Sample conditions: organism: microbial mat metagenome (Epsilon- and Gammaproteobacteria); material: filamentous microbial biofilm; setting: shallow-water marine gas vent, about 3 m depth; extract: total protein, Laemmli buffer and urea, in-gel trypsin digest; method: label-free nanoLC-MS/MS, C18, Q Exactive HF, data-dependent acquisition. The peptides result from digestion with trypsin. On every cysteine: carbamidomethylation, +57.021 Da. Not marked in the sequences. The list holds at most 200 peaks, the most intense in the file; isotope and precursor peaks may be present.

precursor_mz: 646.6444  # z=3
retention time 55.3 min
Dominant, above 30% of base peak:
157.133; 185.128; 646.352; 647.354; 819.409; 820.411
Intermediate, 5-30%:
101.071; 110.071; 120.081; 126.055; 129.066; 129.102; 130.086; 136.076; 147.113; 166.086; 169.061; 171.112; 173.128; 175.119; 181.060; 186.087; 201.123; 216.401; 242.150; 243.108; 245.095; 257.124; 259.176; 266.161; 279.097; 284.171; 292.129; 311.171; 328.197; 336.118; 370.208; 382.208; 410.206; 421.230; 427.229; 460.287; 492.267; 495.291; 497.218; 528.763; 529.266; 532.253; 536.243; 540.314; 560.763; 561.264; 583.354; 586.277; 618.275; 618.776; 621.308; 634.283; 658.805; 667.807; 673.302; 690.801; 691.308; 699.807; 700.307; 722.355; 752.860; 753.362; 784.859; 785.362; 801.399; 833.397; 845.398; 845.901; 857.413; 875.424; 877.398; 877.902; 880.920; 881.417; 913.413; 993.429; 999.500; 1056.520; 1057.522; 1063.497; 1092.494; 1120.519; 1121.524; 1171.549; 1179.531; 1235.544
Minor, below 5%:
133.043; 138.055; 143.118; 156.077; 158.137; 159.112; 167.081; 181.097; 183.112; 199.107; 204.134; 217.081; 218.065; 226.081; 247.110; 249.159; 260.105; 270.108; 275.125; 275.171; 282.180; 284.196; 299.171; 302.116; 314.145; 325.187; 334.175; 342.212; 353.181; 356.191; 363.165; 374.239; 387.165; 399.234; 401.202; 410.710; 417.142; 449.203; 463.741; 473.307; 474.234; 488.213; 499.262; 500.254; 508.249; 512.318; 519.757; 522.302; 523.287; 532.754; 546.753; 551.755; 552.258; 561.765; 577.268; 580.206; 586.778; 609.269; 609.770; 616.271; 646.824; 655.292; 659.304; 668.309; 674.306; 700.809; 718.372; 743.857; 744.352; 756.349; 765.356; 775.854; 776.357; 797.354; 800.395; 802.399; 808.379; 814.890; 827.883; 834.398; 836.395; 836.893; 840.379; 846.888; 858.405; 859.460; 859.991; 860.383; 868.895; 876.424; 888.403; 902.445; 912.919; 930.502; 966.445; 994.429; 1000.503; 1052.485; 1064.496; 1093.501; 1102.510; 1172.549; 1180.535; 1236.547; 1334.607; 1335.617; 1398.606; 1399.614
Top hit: LAGQGLYDGPM(+15.99)PTEAHHK (0.99)
PTMs: oxidation on M11
Chemical formula: C84H128N24O27S
Bonds covered: 17 of 17
Measured neutral mass: 1936.911 Da
Order not fixed by the main ion series: none
What each peak is: 101.071 [Imm-Q]; 110.071 [Imm-H]; 129.066 [internal AG]; 129.102 [y1-H2O]; 130.086 [y1-NH3]; 136.076 [Imm-Y]; 143.118 [internal GL-CO]; 147.113 [y1]; 157.133 [a2]; 158.137 [a2 iso1]; 171.112 [internal GL]; 181.097 [internal PT-H2O]; 185.128 [b2]; 186.087 [internal GQ]; 199.107 [internal PT]; 242.150 [b3]; 243.108 [internal GQG]; 245.095 [internal PM(+15.99)]; 257.124 [internal AGQ]; 266.161 [y2-H2O]; 270.108 [internal DGP]; 275.125 [internal HH]; 279.097 [internal YD]; 284.171 [y2]; 299.171 [internal QGL]; 302.116 [internal GPM(+15.99)]; 314.145 [internal AGQG]; 334.175 [internal GLY]; 336.118 [internal YDG]; 342.212 [a4]; 353.181 [b4-NH3]; 356.191 [internal GQGL]; 370.208 [b4]; 399.234 [a5]; 401.202 [y7-H2O^2]; 410.206 [y7^2]; 410.710 [y7^2 iso1]; 417.142 [internal DGPM(+15.99)]; 421.230 [y3]; 427.229 [b5]; 449.203 [internal GLYD]; 492.267 [y4]; 500.254 [y9-CH4SO^2]; 512.318 [a6]; 522.302 [b6-H2O]; 523.287 [b6-NH3]; 528.763 [y10-CH4SO^2]; 529.266 [y10-CH4SO^2 iso1]; 532.253 [y9^2]; 532.754 [y9^2 iso1]; 536.243 [internal PTEAH]; 540.314 [b6]; 551.755 [y10-H2O^2]; 552.258 [y10-H2O^2 iso1]; 560.763 [y10^2]; 561.264 [y10^2 iso1]; 561.765 [y10^2 iso2]; 586.277 [y11-CH4SO^2]; 586.778 [y11-CH4SO^2 iso1]; 609.269 [y11-H2O^2]; 609.770 [y11-H2O^2 iso1]; 618.275 [y11^2]; 618.776 [y11^2 iso1]; 621.308 [y5]; 667.807 [y12-CH4SO^2]; 668.309 [y12-CH4SO^2 iso1]; 673.302 [internal PTEAHH]; 674.306 [internal PTEAHH iso1]; 690.801 [y12-H2O^2]; 699.807 [y12^2]; 700.307 [y12^2 iso1]; 700.809 [y12^2 iso2]; 722.355 [y6]; 752.860 [y14-CH4SO^2]; 753.362 [y14-CH4SO^2 iso1]; 756.349 [y13^2]; 775.854 [y14-H2O^2]; 776.357 [y14-H2O^2 iso1]; 784.859 [y14^2]; 785.362 [y14^2 iso1]; 800.395 [b8-H2O]; 801.399 [y7-H2O]; 802.399 [y7-H2O iso1]; 819.409 [y7]; 820.411 [y7 iso1]; 827.883 [b16^2]; 840.379 [y15-NH3^2]; 845.398 [y16-CH4SO^2]; 845.901 [y16-CH4SO^2 iso1]; 857.413 [b9-H2O]; 858.405 [b9-NH3]; 868.895 [y16-NH3^2]; 875.424 [b9]; 876.424 [b9 iso1]; 877.398 [y16^2]; 877.902 [y16^2 iso1]; 880.920 [y17-CH4SO^2]; 881.417 [y17-CH4SO^2 iso1]; 902.445 [y8-CH4SO]; 912.919 [y17^2]; 913.413 [y17^2 iso1]; 966.445 [y8]; 999.500 [y9-CH4SO]; 1000.503 [y9-CH4SO iso1]; 1056.520 [y10-CH4SO]; 1057.522 [y10-CH4SO iso1]; 1063.497 [y9]; 1064.496 [y9 iso1]; 1102.510 [y10-H2O]; 1120.519 [y10]; 1121.524 [y10 iso1]; 1171.549 [y11-CH4SO]; 1172.549 [y11-CH4SO iso1]; 1235.544 [y11]; 1236.547 [y11 iso1]; 1334.607 [y12-CH4SO]; 1335.617 [y12-CH4SO iso1]; 1398.606 [y12]; 1399.614 [y12 iso1]